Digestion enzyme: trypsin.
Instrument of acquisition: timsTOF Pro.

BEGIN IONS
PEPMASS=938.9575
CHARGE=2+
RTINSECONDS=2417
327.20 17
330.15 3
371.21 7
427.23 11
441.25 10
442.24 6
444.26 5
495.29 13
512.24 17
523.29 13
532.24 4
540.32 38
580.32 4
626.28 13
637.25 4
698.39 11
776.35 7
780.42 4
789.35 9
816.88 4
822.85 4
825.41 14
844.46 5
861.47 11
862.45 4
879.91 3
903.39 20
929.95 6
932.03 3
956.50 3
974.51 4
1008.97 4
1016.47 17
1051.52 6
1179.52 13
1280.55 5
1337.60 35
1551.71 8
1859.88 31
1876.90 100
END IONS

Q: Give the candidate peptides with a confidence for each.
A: LNVNVGTYLNYNSDYK (prob. 99%)

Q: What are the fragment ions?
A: 512.24 -> y4+, 626.28 -> y5+, 789.35 -> y6+, 903.39 -> y7+, 1016.47 -> y8+, 1179.52 -> y9+, 1337.60 -> y11+, 825.41 -> y14++, 327.20 -> b3+, 441.25 -> b4+, 540.32 -> b5+, 698.39 -> b7+, 816.88 -> y14-NH3++, 523.29 -> b5-NH3+, 580.32 -> b6-NH3+, 929.95 -> p-H2O++